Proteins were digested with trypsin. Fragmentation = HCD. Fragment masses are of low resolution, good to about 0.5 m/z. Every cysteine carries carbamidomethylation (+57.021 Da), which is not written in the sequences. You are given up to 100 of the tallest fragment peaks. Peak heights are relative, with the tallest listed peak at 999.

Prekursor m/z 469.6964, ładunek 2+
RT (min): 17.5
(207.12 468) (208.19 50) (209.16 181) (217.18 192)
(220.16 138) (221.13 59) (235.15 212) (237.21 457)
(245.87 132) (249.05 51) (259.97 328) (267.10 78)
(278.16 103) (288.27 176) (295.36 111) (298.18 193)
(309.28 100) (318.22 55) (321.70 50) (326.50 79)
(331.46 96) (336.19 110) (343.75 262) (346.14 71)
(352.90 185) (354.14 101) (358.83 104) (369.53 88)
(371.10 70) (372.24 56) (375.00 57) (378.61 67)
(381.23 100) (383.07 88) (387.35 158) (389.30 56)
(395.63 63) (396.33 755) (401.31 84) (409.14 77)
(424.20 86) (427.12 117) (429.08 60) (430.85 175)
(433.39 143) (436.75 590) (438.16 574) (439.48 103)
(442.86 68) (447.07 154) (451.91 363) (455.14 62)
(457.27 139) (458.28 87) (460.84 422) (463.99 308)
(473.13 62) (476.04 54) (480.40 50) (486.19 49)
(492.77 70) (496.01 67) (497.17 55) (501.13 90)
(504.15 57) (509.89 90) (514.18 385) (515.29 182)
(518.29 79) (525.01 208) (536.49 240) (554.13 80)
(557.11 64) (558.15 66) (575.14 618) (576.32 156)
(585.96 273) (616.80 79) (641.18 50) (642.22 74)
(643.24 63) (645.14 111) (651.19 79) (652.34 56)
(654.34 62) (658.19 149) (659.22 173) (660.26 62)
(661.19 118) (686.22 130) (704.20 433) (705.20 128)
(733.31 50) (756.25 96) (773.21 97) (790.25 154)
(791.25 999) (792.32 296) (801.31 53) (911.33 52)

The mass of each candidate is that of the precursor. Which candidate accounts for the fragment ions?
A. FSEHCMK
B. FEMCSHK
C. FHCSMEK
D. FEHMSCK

The answer is A. Matched b and y ions: 12 for A, 5 for B, 4 for C and 5 for D.

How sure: 0.99
Matched peaks: 207.12 -> a2+, 217.18 -> b2-H2O+, 235.15 -> b2+, 259.97 -> y2-H2O+, 278.16 -> y2+, 288.27 -> y4++, 336.19 -> a3+, 346.14 -> b3-H2O+, 352.90 -> y5++, 396.33 -> y6++, 438.16 -> y3+, 460.84 -> parent-H2O++, 501.13 -> b4+, 558.15 -> y4-NH3+, 575.14 -> y4+, 576.32 -> y4+ isotope, 661.19 -> b5+, 686.22 -> y5-H2O+, 704.20 -> y5+, 705.20 -> y5+ isotope, 791.25 -> y6+